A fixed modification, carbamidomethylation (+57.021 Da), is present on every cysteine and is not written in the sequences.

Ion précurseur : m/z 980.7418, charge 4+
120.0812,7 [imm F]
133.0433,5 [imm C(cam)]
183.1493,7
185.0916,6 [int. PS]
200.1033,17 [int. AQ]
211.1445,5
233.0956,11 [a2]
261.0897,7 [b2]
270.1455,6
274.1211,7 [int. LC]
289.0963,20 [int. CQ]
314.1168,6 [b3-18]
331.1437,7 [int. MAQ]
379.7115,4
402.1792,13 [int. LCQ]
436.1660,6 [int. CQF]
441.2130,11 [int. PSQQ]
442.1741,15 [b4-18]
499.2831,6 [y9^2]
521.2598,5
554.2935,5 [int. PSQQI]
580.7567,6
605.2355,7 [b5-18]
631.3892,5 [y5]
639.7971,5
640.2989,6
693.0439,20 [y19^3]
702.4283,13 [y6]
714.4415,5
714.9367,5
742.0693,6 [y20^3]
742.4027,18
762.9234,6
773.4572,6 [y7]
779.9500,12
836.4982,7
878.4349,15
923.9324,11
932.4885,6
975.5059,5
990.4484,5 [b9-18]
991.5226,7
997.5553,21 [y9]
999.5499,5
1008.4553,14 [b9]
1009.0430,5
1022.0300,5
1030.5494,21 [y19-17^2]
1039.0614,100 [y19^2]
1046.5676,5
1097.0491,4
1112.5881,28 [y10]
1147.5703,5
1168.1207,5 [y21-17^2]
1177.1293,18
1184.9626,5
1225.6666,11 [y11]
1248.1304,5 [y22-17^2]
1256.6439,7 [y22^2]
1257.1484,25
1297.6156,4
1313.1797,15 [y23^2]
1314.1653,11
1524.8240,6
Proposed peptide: EMAQYASNITSVLCQFPSQQIANILDSHAATLNRK, 90%
Mods: only the fixed ones
Molecular formula: C168H271N49O55S2
Theoretical neutral mass: 3918.9357 Da
Mass error: +0.6 ppm
Bond coverage: 12 of 34
Protein: Acetyl-CoA carboxylase 1 (ACACA, Q13085)
Species: Homo sapiens

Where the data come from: The sample under study is from Homo sapiens. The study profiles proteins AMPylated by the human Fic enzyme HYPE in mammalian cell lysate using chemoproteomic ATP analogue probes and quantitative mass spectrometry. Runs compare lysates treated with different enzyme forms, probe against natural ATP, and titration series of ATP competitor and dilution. The sample: method: LC-MS/MS Q Exactive. Proteolysis: trypsin. Fragmentation: HCD.